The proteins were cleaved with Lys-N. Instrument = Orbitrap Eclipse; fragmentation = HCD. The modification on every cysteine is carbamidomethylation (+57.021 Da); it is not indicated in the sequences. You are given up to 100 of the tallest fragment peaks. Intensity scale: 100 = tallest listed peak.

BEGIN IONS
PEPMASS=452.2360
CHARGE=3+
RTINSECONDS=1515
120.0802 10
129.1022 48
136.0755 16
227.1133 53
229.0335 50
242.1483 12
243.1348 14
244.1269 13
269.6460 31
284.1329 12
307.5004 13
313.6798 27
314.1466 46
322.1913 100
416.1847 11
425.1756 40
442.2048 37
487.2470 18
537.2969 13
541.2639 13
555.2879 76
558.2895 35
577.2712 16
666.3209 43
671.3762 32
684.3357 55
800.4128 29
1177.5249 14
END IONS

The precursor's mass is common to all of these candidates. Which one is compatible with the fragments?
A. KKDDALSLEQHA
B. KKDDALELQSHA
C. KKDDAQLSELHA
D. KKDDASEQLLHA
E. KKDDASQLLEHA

The answer is B.

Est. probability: 99%
Fragment ions: y2+ = 227.1133; y3+ = 314.1466; y4+ = 442.2048; y5+ = 555.2879; y6+ = 684.3357; b2++ = 129.1022; b4+ = 487.2470; b4++ = 244.1269; b5+ = 558.2895; b6+ = 671.3762; b7+ = 800.4128; y4-NH3+ = 425.1756; y6-H2O+ = 666.3209; b5-NH3+ = 541.2639; internal LQ = 242.1483; internal LE = 243.1348